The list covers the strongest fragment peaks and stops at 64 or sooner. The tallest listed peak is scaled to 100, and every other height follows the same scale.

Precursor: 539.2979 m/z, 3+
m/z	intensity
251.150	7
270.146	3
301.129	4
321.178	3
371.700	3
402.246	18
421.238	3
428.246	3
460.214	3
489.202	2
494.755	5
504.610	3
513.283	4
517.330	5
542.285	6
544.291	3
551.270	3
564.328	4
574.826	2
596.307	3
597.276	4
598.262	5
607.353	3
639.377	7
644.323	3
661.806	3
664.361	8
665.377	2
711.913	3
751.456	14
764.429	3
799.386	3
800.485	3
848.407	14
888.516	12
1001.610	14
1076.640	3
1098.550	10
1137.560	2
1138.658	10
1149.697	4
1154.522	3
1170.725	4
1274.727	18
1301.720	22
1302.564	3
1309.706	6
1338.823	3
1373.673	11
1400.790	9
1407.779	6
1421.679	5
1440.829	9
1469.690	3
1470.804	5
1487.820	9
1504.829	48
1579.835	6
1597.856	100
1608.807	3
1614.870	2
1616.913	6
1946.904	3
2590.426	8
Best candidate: QSVYHLHIHVLGGR (50%) or QSVYHIHLHVLGGR (50%)
Mass alone cannot separate the I and L versions.
Observed mass: 1614.872 Da
Peaks accounted for, assuming the first:
251.150	7	?
270.146	3	?
301.129	4	?
321.178	3	?
371.700	3	?
402.246	18	y4
421.238	3	?
428.246	3	?
460.214	3	b4-H2O
489.202	2	?
494.755	5	?
504.610	3	?
513.283	4	internal VYHL
517.330	5	?
542.285	6	?
544.291	3	?
551.270	3	internal YHLH
564.328	4	?
574.826	2	?
596.307	3	?
597.276	4	b5-H2O
598.262	5	b5-NH3
607.353	3	?
639.377	7	?
644.323	3	?
661.806	3	?
664.361	8	b11²⁺
665.377	2	?
711.913	3	?
751.456	14	y7
764.429	3	?
799.386	3	?
800.485	3	?
848.407	14	b7-NH3
888.516	12	y8
1001.610	14	?
1076.640	3	?
1098.550	10	b9-NH3
1137.560	2	?
1138.658	10	y10
1149.697	4	?
1154.522	3	?
1170.725	4	?
1274.727	18	?
1301.720	22	y11
1302.564	3	?
1309.706	6	b11-H2O
1338.823	3	?
1373.673	11	?
1400.790	9	y12
1407.779	6	?
1421.679	5	?
1440.829	9	?
1469.690	3	?
1470.804	5	y13-NH3
1487.820	9	y13
1504.829	48	?
1579.835	6	?
1597.856	100	?
1608.807	3	?
1614.870	2	?
1616.913	6	?
1946.904	3	?
2590.426	8	?

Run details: Sampled organism(s): Mus musculus. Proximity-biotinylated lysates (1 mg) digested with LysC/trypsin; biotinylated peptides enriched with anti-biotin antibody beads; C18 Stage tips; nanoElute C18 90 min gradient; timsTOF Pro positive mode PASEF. Conditions of this sample: treatment: proximity-dependent biotinylation of Lima1 interactors; extract: anti-biotin antibody enrichment of biotinylated peptides. The sample was digested using trypsin. Note that the instrument was timsTOF Pro. Fragment m/z values are singly charged equivalents where a charge could be assigned, and as recorded otherwise.